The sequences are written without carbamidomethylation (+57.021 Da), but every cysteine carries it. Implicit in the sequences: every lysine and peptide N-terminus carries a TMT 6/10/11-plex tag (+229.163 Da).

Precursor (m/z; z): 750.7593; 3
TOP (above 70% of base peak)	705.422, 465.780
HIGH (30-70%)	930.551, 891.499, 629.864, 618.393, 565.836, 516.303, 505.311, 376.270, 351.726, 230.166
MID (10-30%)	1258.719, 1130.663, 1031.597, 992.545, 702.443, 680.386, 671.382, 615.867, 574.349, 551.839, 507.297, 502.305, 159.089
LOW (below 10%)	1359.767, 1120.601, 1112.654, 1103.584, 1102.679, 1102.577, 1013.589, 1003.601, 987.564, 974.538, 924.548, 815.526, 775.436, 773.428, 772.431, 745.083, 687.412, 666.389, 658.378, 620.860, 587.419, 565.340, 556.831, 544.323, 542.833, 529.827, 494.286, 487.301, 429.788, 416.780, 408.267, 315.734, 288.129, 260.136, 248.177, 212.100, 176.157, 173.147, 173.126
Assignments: y1+ +K (376.270), y2+ +E (505.311), y3+ +L (618.393), y4+ +S (705.422), y5+ +W (891.499), y6+ +T (992.545), y7+ +Q (1120.601), b1+ +K (587.419), b2+ +D (702.443), b2++ (351.726), b3+ +L (815.526), b3++ (408.267), b4+ +D (930.551), b4++ (465.780), b5+ +T (1031.597), b5++ (516.303), b6+ +V (1130.663), b6++ (565.836), b7+ +Q (1258.719), b7++ (629.864), b8+ +T (1359.767), b8++ (680.386), b9++ +W (773.428), y2-H2O+ (487.301), y4-H2O+ (687.412), y6-H2O+ (974.538), y7-NH3+ (1103.584), b5-H2O+ (1013.589), b5-H2O++ (507.297), b6-H2O+ (1112.654), b6-H2O++ (556.831), b7-H2O++ (620.860), b8-H2O++ (671.382), a5+ (1003.601), prec-NH3+++ (745.083), TW-CO internal (260.136), TW internal (288.129), imm W (159.089), whole tag (230.166)
Call: KDLDTVQTWSLEK - 0.99
Molecular formula: C93[13C]12H171N20[15N]3O30 | Calculated monoisotopic mass: 2249.2876 Da | Explained intensity: 82% | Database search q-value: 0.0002 | From protein: Microtubule-actin cross-linking factor 1, isoforms 1/2/3/4 (Macf1, Q9QXZ0) | Protein positions: 965-977 | Observed mass: 2249.256 Da | Stretches of unproven order: none

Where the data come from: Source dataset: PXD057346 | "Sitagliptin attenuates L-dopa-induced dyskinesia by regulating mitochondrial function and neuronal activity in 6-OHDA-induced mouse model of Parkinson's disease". The sample analysed here came from Mus musculus. Conditions of this sample: run type: fraction series; material: striatum; mixed conditions: vehicle + L-dopa and sitagliptin + L-dopa; fraction: fraction 07. Digestion of the proteins employed trypsin. Fragmentation was carried out by HCD, with Orbitrap Exploris 240 as the instrument.